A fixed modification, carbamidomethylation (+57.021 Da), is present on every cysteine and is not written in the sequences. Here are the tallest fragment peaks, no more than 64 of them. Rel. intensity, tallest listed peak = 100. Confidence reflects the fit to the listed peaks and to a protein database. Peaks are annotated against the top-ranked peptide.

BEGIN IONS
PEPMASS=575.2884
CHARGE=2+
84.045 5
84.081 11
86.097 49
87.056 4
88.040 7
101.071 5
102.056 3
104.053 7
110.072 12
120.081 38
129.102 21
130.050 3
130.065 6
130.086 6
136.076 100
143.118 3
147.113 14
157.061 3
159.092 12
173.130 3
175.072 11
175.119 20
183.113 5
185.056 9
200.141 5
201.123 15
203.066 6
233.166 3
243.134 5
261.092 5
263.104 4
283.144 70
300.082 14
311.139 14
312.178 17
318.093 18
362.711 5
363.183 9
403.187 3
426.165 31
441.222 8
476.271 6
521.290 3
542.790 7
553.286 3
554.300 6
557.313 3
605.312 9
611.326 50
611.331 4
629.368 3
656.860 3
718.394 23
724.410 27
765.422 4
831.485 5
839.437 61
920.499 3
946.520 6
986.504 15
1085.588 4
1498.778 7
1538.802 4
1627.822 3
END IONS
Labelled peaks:
175.119 → y_1 +R
312.178 → y_2 +H
441.222 → y_3 +E
554.300 → y_4 +L
611.326 → y_5 +G
724.410 → y_6 +L
362.711 → y_6^2
839.437 → y_7 +D
986.504 → y_8 +F
311.139 → b_2 +YF
426.165 → b_3 +D
283.144 → a_2
243.134 → int. LE
263.104 → int. FD
84.045 → immonium E-18
86.097 → immonium L/I
88.040 → immonium D
102.056 → immonium E
110.072 → immonium H
120.081 → immonium F
136.076 → immonium Y
Likeliest peptide: YFDLGLEHR 0.99
Modifications: none
Cleavages seen: 8 of 8
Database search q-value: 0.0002
From protein: Isocitrate dehydrogenase [NADP] (NEMVEDRAFT_v1g205753, A7S2F7)
Residues the ladder does not order: none

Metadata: Organism of origin: Nematostella vectensis. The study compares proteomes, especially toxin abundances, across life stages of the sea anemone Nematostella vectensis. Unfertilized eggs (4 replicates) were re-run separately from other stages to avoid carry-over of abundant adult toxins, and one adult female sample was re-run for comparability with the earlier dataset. Cleaved with trypsin. MS used: Q Exactive. Fragment peaks have been charge-reduced to 1+ wherever their charge could be determined.